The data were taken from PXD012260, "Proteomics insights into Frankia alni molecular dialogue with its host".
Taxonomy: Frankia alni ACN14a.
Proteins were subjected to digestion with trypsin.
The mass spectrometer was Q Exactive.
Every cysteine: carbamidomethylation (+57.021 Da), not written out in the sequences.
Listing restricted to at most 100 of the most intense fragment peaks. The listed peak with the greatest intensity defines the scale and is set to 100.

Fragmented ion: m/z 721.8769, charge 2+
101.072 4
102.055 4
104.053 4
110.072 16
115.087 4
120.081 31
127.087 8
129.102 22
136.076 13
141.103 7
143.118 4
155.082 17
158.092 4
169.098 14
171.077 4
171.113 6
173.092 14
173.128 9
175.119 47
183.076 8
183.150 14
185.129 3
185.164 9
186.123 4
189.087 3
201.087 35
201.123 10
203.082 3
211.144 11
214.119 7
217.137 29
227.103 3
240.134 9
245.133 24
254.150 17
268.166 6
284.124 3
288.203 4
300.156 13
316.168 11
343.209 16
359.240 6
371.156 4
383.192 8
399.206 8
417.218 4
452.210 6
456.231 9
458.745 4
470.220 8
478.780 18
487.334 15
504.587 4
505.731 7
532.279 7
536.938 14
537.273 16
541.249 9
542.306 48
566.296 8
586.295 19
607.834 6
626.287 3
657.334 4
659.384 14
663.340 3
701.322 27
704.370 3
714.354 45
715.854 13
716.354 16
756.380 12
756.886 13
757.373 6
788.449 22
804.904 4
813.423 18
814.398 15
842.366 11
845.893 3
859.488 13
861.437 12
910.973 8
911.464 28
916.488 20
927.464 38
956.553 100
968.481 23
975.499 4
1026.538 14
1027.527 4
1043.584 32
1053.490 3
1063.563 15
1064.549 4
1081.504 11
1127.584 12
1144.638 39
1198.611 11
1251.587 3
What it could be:
1. MLATVNVGDGPAAAR | 99%
Modified residues: none
Molecular formula: C60H103N19O20S
Calculated mass: 1441.7347 Da
Error: +3.1 ppm
Share of listed intensity explained: 25%
Backbone bonds with an ion: 9 of 14
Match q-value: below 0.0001
Protein: Propionyl-CoA carboxylase beta chain (accD, Q0RL03)
Location: 1-15
Species: Frankia alni
Observed mass: 1441.739 Da
Fragment matches:
542.306 y6
175.119 y1
714.354 y8
927.464 y10
217.137 a2
245.133 b2
813.423 y9
1026.538 y11
1127.584 y12
316.168 b3
1198.611 y13
240.134 int. PAA
399.206 b4-H2O
214.119 int. AAA
158.092 y1-NH3
104.053 Imm-M
417.218 b4
657.334 y7
Another precursor seems to contribute: EAVTSPAGTTVAALR, charge 2, m/z 722.39; its peaks: b2 201.087, y2 288.203, b3 300.156, y3 359.240, b9 814.398, y10 956.553, y11 1043.584, y12 1144.638